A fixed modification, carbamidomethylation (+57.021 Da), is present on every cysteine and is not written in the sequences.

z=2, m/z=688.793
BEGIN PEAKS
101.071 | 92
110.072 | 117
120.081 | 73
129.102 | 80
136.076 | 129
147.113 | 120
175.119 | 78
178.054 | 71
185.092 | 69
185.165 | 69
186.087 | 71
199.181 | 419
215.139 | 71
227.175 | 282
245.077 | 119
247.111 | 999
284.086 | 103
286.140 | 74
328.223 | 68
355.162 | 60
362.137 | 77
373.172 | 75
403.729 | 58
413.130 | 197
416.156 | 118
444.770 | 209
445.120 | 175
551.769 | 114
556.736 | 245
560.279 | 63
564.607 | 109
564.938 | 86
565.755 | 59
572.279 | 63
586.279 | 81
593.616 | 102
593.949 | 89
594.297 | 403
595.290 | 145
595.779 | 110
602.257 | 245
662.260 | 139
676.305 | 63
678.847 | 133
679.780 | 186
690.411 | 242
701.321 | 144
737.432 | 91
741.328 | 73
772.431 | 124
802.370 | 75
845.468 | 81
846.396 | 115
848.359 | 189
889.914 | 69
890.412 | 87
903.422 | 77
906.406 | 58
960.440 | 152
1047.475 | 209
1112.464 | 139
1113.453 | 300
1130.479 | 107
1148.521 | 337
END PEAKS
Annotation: 247.111 -> y2, 362.137 -> y3, 662.260 -> y5, 848.359 -> y7, 186.087 -> b2, 1130.479 -> b10, 284.086 -> b3-NH3, 413.130 -> b4-NH3, 1112.464 -> b10-H2O, 1113.453 -> b10-NH3, 556.736 -> b10-H2O²⁺, 101.071 -> a1, 416.156 -> int HYD, 110.072 -> immonium H, 136.076 -> immonium Y
Candidate: QGDEVSVHYDPM
Confidence in the match: 0.85
Modified residues: none | Molecular formula: C58H85N15O22S | Calculated monoisotopic mass: 1375.5714 Da | Share of listed intensity explained: 33% | Cleavages seen: 5 of 11 | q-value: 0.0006 | Source protein: Methylcrotonoyl-CoA carboxylase subunit alpha, mitochondrial (Mccc1, Q5I0C3) | Protein positions: 418-429 | Precursor neutral mass: 1375.571 Da | Order taken from the database: Q1-G2, D3-V5, S6-V7, H8-Y9, P11-M12

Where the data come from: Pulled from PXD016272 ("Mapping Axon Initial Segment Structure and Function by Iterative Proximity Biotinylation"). The sample was prepared from Rattus norvegicus. Conditions of this sample: strain: Sprague-Dawley; material: primary hippocampal neurons; extract: streptavidin pull-down of biotinylated proteins. Proteins were digested with trypsin. The fragments were produced by HCD.